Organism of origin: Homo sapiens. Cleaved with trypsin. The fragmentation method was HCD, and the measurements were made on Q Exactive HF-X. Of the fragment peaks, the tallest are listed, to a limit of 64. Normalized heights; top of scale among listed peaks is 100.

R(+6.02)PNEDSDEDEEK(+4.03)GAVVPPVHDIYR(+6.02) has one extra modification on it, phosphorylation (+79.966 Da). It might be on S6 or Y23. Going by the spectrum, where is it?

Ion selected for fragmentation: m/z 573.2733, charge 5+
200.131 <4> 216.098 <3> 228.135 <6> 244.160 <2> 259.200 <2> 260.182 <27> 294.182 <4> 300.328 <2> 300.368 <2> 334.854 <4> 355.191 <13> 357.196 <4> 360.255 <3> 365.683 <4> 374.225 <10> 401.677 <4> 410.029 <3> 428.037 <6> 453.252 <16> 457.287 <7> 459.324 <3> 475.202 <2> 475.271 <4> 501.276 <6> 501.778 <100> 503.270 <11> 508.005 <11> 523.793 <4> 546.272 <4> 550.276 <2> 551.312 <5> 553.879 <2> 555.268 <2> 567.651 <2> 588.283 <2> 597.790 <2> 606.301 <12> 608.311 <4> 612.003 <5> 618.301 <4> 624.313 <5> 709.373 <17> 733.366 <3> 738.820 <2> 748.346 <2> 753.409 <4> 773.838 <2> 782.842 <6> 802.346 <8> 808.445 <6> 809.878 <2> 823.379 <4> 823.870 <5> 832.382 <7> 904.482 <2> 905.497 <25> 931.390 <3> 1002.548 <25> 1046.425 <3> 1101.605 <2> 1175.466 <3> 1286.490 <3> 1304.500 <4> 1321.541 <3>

S6, not Y23, is consistent with y8++ at 501.778, y7 at 905.497 and y8 at 1002.548. The location is S6: R(+6.02)PNEDS(+79.97)DEDEEK(+4.03)GAVVPPVHDIYR(+6.02).

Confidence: confident, 99%
Fragment matches: 228.135 = internal GAV, 260.182 = b2, 294.182 = internal VPP, 334.854 = y8+++, 355.191 = y5++, 357.196 = b3-NH3, 360.255 = internal K(+4.03)GAV, 374.225 = b3, 401.677 = b7-H3PO4++, 453.252 = y7++, 457.287 = y3, 475.271 = a4, 501.778 = y8++, 503.270 = b4, 546.272 = internal PPVHD, 551.312 = y9++, 612.003 = y16+++, 618.301 = b5, 709.373 = y5, 782.842 = b14-H3PO4++, 802.346 = b7-H3PO4, 808.445 = y6, 832.382 = b15-H3PO4++, 905.497 = y7, 931.390 = b8-H3PO4, 1002.548 = y8, 1175.466 = b10-H3PO4, 1304.500 = b11-H3PO4